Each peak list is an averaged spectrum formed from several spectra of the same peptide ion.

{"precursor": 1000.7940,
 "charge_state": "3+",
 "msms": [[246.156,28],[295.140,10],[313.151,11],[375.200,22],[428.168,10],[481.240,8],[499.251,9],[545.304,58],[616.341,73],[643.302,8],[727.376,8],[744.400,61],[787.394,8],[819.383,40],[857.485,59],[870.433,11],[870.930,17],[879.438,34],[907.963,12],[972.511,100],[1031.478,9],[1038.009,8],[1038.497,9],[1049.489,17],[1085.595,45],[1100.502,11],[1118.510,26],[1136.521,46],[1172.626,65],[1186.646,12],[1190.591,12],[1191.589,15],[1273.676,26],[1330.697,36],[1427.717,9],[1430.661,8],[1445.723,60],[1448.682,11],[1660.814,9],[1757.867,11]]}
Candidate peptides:
1. MGTAAAGSNM(ox)TFSPSQN(deam)GTSLDLQAGLEAR (weak)
2. M(ox)GTAAAGSNMTFSPSQN(deam)GTSLDLQAGLEAR (weak)
The site of the modification is ambiguous.
Fragment ions, taking the likeliest candidate: 972.51 (y9+), 616.34 (y6+), 1172.63 (y11+), 744.40 (y7+), 1445.72 (y14+), 857.49 (y8+), 545.30 (y5+), 1085.60 (y10+), 1330.70 (y13+), 879.44 (y17++), 246.16 (y2+), 1273.68 (y12+), 375.20 (y3+), 870.93 (y17-NH3++), 1757.87 (y17+), 870.43 (y17-H2O++), 313.15 (int PSQ), 295.14 (int PSQ-H2O), 1038.50 (y20-NH3++), 1427.72 (y14-H2O+), 1660.81 (y16+), 787.39 (y15++), 1038.01 (y20-H2O++), 727.38 (y7-NH3+)

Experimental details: The sample comes from Escherichia coli. Method used for fragmentation: HCD.